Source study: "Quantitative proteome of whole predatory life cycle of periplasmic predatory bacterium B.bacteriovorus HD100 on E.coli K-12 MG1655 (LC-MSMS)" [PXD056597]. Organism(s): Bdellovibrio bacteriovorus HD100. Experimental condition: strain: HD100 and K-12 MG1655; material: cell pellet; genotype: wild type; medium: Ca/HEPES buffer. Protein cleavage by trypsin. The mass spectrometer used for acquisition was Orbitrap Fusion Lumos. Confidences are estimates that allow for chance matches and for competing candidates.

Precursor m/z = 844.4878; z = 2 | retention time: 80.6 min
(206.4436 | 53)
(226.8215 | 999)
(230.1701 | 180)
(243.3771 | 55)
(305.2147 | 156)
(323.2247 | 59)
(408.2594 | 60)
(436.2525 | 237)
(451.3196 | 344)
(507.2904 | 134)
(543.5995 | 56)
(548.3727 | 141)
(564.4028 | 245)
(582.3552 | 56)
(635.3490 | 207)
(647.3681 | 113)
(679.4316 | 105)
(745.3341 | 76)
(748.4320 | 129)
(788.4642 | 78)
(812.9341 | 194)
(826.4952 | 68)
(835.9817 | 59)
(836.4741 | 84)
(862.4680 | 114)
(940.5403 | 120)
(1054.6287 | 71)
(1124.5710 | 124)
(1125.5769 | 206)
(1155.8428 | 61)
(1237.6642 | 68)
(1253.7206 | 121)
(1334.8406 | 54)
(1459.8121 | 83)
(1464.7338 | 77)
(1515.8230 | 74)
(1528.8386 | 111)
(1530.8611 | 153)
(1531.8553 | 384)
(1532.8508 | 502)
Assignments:
tag ion	305.21
a1	408.26
b1	436.25
y1	451.32
b2	507.29
y2	564.40
b3	635.35
y3	679.43
b4	748.43
y4	826.50
precursor-17^2+	835.98
b5	862.47
y5	940.54
b7	1124.57
b8	1237.66
Proposed sequence: (+304.21)-MAQLNFDLK(+304.21) [firm, 99%]
PTMs: a TMTpro tag on the N-terminus and a TMTpro tag on K9 | Formula: C64[13C]14H128N14[15N]4O20S | Calculated mass: 1686.9624 Da | Mass error: -0.8 ppm | Matched intensity: 35% | Bonds covered: 8 of 8 | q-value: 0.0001 | Protein match: Adventurous gliding motility protein U (Bd2374, Q6MKL4) | Organism: Bdellovibrio bacteriovorus | Residues whose order the peaks leave open: none